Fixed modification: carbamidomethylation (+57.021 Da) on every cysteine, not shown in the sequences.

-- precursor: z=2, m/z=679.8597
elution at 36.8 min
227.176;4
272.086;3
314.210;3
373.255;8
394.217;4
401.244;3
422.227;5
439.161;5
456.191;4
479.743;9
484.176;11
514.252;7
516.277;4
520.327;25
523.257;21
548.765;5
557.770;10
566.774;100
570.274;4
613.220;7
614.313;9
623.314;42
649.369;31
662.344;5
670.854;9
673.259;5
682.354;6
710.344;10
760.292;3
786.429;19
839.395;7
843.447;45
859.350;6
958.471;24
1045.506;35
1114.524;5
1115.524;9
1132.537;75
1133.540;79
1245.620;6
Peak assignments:
  373.255 y3
  520.327 y4
  649.369 y5
  786.429 y6
  843.447 y7
  422.227 y7 2+
  958.471 y8
  479.743 y8 2+
  1045.506 y9
  523.257 y9 2+
  1132.537 y10
  566.774 y10 2+
  1245.620 y11
  623.314 y11 2+
  227.176 b2
  314.210 b3
  401.244 b4
  710.344 b7
  839.395 b8
  514.252 y9-H2O 2+
  1114.524 y10-H2O
  1115.524 y10-NH3
  557.770 y10-H2O 2+
  614.313 y11-H2O 2+
  682.354 a7
  670.854 precursor-H2O 2+
  439.161 int DGHE
  1133.540 y10 M+1
Candidates:
#1 LISSDGHEFVVR 0.99
Chemical formula: C60H95N17O19
Mass error: +4.3 ppm
Backbone bonds with an ion: 9 of 11
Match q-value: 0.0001

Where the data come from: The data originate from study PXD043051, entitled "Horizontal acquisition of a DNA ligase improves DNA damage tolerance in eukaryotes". The biological material was derived from Adineta vaga. Recorded for this sample: material: whole animal soluble protein extract. Proteolysis was carried out with trypsin. The mass spectrometer was timsTOF Pro.